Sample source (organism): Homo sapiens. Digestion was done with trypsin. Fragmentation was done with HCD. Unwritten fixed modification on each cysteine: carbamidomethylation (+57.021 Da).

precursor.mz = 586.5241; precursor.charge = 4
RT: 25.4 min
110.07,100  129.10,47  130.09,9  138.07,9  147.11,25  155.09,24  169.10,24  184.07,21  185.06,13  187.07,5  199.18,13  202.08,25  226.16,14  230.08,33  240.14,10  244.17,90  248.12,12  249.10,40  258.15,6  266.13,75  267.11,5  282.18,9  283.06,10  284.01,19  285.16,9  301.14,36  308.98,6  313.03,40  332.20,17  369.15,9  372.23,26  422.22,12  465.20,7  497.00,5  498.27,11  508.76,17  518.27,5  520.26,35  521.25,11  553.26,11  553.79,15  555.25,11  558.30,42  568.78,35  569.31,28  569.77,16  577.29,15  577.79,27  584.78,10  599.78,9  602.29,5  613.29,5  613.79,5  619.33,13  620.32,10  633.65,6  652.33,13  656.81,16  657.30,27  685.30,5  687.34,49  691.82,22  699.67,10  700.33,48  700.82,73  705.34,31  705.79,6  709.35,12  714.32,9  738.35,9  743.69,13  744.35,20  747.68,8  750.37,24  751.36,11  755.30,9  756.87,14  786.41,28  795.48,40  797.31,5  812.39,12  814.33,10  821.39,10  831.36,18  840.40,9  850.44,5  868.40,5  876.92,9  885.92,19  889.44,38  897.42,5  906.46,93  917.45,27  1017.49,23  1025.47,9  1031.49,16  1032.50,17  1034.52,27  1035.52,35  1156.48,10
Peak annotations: H immonium (110.07), y1-H2O+ (129.10), y1-NH3+ (130.09), y1+ (147.11), a2+ (202.08), y2-H2O+ (226.16), b2+ (230.08), y2+ (244.17), int. SSGH (369.15), y4+ (372.23), y6+ (558.30), y11++ (584.78), y12++ (613.29), y12++ iso1 (613.79), y13++ (656.81), y7+ (687.34), y14-NH3++ (691.82), y14++ (700.33), y14++ iso1 (700.82), y20+++ (705.34), y21+++ (743.69), y15++ (756.87), y8+ (786.41), y16-NH3++ (812.39), b7-NH3+ (814.33), b7+ (831.36), y17-NH3++ (876.92), y9+ (917.45), y10+ (1031.49), y10+ iso1 (1032.50)
Best candidate: NDSEKEQISSGHNMVEGEGAPK
Confidence in the match: near certain, 99%
Formula: C94H151N29O39S; Matched intensity: 41%; Bonds covered: 15 of 21; From protein: F-box only protein 40 (FBXO40, Q9UH90); Position in protein: 244-265; Protein's organism: Homo sapiens; Measured neutral mass: 2342.067 Da; Order not fixed by the main ion series: S3-Q7, G17-E18, G19-A20